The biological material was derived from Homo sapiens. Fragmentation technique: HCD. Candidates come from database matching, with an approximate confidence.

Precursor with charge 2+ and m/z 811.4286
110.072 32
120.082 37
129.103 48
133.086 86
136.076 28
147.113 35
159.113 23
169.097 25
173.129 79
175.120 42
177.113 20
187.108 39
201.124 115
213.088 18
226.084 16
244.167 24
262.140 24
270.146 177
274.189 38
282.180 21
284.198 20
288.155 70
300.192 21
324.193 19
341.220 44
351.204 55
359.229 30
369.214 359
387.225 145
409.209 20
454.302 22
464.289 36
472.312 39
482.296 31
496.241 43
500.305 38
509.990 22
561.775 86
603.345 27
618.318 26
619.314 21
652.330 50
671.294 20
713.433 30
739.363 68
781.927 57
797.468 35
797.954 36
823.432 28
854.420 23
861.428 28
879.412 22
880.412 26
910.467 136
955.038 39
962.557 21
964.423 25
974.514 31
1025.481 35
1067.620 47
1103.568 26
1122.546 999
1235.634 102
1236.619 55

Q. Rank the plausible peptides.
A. SLSVIPDSGYISEVR
Probability correct: 0.99

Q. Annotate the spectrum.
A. immonium Y at 136.08, internal SV-CO at 159.11, internal SV-H2O at 169.10, a_2 at 173.13, y_1 at 175.12, internal SV at 187.11, b_2 at 201.12, internal PD at 213.09, b_3-H2O at 270.15, y_2 at 274.19, internal LSV-H2O at 282.18, b_3 at 288.16, internal LSV at 300.19, a_4 at 359.23, b_4-H2O at 369.21, b_4 at 387.23, a_5 at 472.31, b_5-H2O at 482.30, b_5 at 500.31, y_10++ at 561.78, y_5 at 603.35, y_11++ at 618.32, y_7 at 823.43, y_8 at 910.47, y_9 at 1025.48, y_10 at 1122.55, y_11 at 1235.63

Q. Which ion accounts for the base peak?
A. The ion y_10 gives the peak at m/z 1122.546; it corresponds to the last 10 residues (PDSGYISEVR), charge 1+.

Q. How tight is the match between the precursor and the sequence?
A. The calculated m/z is 811.4252, so the error is +4.2 ppm.

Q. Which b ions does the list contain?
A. b2, b3, b4 and b5.

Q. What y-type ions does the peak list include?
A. y1, y2, y5, y7, y8, y9, y10 and y11.